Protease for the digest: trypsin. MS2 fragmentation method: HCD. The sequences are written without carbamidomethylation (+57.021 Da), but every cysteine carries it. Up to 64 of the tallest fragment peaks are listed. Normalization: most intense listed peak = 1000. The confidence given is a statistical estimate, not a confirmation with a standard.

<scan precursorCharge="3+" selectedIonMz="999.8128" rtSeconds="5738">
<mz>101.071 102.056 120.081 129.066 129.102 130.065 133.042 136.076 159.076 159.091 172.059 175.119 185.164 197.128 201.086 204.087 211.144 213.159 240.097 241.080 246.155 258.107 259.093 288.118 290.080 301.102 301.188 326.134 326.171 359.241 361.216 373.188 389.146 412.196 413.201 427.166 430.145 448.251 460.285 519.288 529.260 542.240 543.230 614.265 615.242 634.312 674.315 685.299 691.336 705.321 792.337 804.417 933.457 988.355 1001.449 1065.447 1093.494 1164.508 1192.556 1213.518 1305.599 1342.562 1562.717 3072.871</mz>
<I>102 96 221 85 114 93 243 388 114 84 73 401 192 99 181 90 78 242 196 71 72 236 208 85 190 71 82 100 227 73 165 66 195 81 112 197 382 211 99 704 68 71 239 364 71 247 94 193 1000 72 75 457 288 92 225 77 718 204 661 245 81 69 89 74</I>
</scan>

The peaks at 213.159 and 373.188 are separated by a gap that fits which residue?
Subtraction gives 160.029, which matches the residue mass of cysteine (C) with carbamidomethylation (160.031).

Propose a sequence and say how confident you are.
{"VLCSPVESEYISAEQIVCEIGDASSVR": "99%"}

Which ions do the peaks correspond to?
y1 at 175.119; y3 at 361.216; y4 at 448.251; y5 at 519.288; y6 at 634.312; y7 at 691.336; y8 at 804.417; y9 at 933.457; y10 at 1093.494; y11 at 1192.556; y14 at 1562.717; b2 at 213.159; b3 at 373.188; b9 at 1001.449; b10 at 1164.508; y7-NH3 at 674.315; a2 at 185.164; internal-SA at 159.076; internal-PV at 197.128; internal-AE at 201.086; internal-EQ-H2O at 240.097; internal-EQ at 258.107; internal-SAE at 288.118; internal-CE at 290.080; internal-PVE at 326.171; internal-VCE at 389.146; internal-SPVE at 413.201; internal-PVESE at 542.240; imm Q at 101.071; imm E at 102.056; imm C(cam) at 133.042; imm Y at 136.076